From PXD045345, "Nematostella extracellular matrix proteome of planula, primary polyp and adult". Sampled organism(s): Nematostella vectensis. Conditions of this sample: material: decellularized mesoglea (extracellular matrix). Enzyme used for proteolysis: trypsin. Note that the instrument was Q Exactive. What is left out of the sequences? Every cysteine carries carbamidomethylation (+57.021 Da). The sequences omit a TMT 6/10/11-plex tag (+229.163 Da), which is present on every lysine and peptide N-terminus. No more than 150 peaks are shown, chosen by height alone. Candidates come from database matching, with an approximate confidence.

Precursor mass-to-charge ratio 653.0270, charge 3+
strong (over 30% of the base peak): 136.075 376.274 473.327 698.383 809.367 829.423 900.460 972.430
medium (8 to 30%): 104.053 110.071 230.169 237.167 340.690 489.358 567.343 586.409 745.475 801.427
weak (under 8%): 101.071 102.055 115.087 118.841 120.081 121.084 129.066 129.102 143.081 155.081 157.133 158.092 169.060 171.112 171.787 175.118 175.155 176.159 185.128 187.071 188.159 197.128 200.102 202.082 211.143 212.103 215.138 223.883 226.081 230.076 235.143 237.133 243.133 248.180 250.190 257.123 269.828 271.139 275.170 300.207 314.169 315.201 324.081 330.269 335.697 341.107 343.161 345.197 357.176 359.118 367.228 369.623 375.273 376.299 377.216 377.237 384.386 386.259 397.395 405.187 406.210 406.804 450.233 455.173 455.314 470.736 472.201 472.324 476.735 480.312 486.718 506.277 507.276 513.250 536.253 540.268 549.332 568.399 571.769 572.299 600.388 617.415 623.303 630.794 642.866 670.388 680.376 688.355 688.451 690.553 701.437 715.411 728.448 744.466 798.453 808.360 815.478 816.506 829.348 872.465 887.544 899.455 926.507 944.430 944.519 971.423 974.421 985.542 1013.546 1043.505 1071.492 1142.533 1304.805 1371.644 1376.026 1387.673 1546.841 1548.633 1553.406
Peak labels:
m/z 376.274: y1
m/z 473.327: y2
m/z 237.167: y2++
m/z 586.409: y3
m/z 701.437: y4
m/z 815.478: y5
m/z 944.519: y6
m/z 367.228: b1
m/z 480.312: b2
m/z 567.343: b3
m/z 698.383: b4
m/z 829.423: b5
m/z 900.460: b6
m/z 1013.546: b7
m/z 507.276: b7++
m/z 1371.644: b10
m/z 455.314: y2-H2O
m/z 568.399: y3-H2O
m/z 798.453: y5-NH3
m/z 926.507: y6-H2O
m/z 549.332: b3-H2O
m/z 275.170: b3-H2O++
m/z 680.376: b4-H2O
m/z 340.690: b4-H2O++
m/z 406.210: b5-H2O++
m/z 670.388: a4
m/z 801.427: a5
m/z 872.465: a6
m/z 985.542: a7
m/z 157.133: AL-CO internal
m/z 185.128: AL internal
m/z 202.082: ND-CO internal
m/z 211.143: LP internal
m/z 215.138: LE-CO internal
m/z 230.076: ND internal
m/z 243.133: LE internal
m/z 314.169: ALE internal
m/z 341.107: END-H2O internal
m/z 343.161: NDL internal
m/z 357.176: LEN internal
m/z 359.118: END internal
m/z 472.201: LEND internal
m/z 102.055: imm E
m/z 104.053: imm M
m/z 110.071: imm H
m/z 230.169: intact tag
Ranking:
1. HLSMMALENDLPK	very strong, 99%
Elemental formula: C80[13C]8H147N19[15N]2O24S2
Theoretical neutral mass: 1956.0578 Da
Share of listed intensity explained: 61%
Cleavages seen: 12 of 12
Protein: Choline/carnitine acyltransferase domain-containing protein (NEMVEDRAFT_v1g203043, A7RW64)
Order taken from the database: none